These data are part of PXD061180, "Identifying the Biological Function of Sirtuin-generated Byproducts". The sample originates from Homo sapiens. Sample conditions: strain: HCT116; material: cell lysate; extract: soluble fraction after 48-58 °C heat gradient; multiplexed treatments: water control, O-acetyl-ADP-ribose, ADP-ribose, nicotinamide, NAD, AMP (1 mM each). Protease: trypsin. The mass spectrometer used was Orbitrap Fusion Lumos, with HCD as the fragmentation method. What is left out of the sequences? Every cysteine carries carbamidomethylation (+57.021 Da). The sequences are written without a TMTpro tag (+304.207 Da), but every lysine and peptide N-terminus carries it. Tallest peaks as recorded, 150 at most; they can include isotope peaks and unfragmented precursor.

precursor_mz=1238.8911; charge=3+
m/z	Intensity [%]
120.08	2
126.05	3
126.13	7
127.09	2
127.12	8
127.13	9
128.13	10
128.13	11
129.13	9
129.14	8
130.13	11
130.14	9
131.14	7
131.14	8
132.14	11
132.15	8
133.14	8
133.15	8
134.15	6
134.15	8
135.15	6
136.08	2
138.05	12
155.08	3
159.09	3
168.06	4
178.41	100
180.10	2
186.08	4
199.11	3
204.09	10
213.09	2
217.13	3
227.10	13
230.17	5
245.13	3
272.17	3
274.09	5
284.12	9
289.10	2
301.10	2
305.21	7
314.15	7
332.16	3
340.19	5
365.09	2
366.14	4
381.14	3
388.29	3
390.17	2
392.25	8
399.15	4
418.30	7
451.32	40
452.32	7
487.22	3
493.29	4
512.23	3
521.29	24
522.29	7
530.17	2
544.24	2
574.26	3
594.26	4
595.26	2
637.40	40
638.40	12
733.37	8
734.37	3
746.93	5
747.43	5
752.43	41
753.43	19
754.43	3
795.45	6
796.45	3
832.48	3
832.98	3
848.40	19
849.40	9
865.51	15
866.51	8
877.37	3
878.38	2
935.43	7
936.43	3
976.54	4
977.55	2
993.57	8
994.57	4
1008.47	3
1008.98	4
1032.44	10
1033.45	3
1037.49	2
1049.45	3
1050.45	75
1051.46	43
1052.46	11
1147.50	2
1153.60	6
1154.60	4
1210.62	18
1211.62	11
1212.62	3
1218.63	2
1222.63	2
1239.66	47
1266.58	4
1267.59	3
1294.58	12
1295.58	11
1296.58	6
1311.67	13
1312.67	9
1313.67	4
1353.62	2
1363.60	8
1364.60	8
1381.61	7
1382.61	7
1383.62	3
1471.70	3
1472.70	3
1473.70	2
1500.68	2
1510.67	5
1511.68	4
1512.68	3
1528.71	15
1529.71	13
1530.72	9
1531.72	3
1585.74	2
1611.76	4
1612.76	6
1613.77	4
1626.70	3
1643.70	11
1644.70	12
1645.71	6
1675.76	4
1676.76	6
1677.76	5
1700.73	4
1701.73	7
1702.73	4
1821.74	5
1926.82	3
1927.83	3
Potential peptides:
1. SEPDDSDPFSFDGPEIM(ox)GCTGCQIDWK	very high
Calculated mass: 3713.6457 Da
Mass error: +1.5 ppm
Intensity explained: 77%
Cleavages seen: 23 of 26
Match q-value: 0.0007
Protein's organism: Homo sapiens
Neutral mass: 3713.651 Da
Annotation: F immonium at 120.08, reporter ion at 126.13, internal-GP-CO at 127.09, reporter ion at 127.12, reporter ion at 127.13, reporter ion at 128.13, reporter ion at 128.13, reporter ion at 129.13, reporter ion at 129.14, reporter ion at 130.13, reporter ion at 130.14, reporter ion at 131.14, reporter ion at 131.14, reporter ion at 132.14, reporter ion at 132.15, reporter ion at 133.14, reporter ion at 133.15, reporter ion at 134.15, reporter ion at 134.15, reporter ion at 135.15, internal-GP at 155.08, W immonium at 159.09, internal-EP-CO at 199.11, internal-PD at 213.09, internal-PF-CO at 217.13, internal-EP at 227.10, internal-PF at 245.13, internal-GPE at 284.12, internal-CQ at 289.10, tag ion at 305.21, internal-PFS-H2O at 314.15, internal-PFS at 332.16, internal-PEI at 340.19, internal-M(ox)GC at 365.09, b1 at 392.25, internal-DGPE at 399.15, y1 at 451.32, y1 13C at 452.32, internal-PEIM(ox) at 487.22, a2 at 493.29, b2 at 521.29, b2 13C at 522.29, internal-PDDSD at 530.17, internal-PEIM(ox)G at 544.24, internal-PFSFD at 594.26, internal-PFSFD 13C at 595.26, y2 at 637.40, y2 13C at 638.40, b4 at 733.37, b4 13C at 734.37, y3 at 752.43, y3 13C at 753.43, y3 13C2 at 754.43, b5 at 848.40, b5 13C at 849.40, y4 at 865.51, y4 13C at 866.51, b6 at 935.43, b6 13C at 936.43, y5-NH3 at 976.54, y5-NH3 13C at 977.55, y5 at 993.57, y5 13C at 994.57, b7-H2O at 1032.44, b7-H2O 13C at 1033.45, b7 at 1050.45, b7 13C at 1051.46, b7 13C2 at 1052.46, b8 at 1147.50, y6 at 1153.60, y6 13C at 1154.60, y7 at 1210.62, y7 13C at 1211.62, y7 13C2 at 1212.62, a9 at 1266.58, a9 13C at 1267.59, b9 at 1294.58, b9 13C at 1295.58, b9 13C2 at 1296.58, y8 at 1311.67, y8 13C at 1312.67, y8 13C2 at 1313.67, a10 at 1353.62, b10-H2O at 1363.60, b10-H2O 13C at 1364.60, b10 at 1381.61, b10 13C at 1382.61, b10 13C2 at 1383.62, y9 at 1471.70, y9 13C at 1472.70, y9 13C2 at 1473.70, b11-H2O at 1510.67, b11-H2O 13C at 1511.68, b11-H2O 13C2 at 1512.68, y10 at 1528.71, y10 13C at 1529.71, y10 13C2 at 1530.72, y10 13C3 at 1531.72, y11-CH4SO at 1611.76, y11-CH4SO 13C at 1612.76, y11-CH4SO 13C2 at 1613.77, b12 at 1643.70, b12 13C at 1644.70, b12 13C2 at 1645.71, y11 at 1675.76, y11 13C at 1676.76, y11 13C2 at 1677.76, b13 at 1700.73, b13 13C at 1701.73, b13 13C2 at 1702.73, b15 at 1926.82, b15 13C at 1927.83